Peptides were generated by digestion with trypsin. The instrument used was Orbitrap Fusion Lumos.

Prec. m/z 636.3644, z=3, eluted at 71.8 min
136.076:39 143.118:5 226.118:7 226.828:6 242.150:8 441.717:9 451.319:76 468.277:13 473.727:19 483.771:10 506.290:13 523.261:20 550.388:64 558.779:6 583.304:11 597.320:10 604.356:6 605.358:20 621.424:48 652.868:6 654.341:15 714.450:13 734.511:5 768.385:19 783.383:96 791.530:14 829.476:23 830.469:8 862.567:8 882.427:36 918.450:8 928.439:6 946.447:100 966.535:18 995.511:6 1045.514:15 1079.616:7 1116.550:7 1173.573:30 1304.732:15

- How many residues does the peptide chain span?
  Number of residues: 12.

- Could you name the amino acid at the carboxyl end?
  Lysine (K)

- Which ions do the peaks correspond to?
  - 451.319: y1
- 550.388: y2
- 621.424: y3
- 734.511: y4
- 791.530: y5
- 862.567: y6
- 468.277: b1
- 597.320: b2
- 654.341: b3
- 783.383: b4
- 946.447: b5
- 1045.514: b6
- 1116.550: b7
- 1173.573: b8
- 928.439: b5-H2O
- 918.450: a5
- 242.150: internal AGL
- 136.076: imm. Y

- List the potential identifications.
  {"(tmtpro)-YQ(deam)GEYVAGLAVK(tmtpro)": "very strong"}

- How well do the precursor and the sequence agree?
  The calculated m/z is 636.3638, so the error is +0.9 ppm.

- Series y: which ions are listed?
  y1, y2, y3, y4, y5 and y6.

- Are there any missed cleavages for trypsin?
  No missed sites.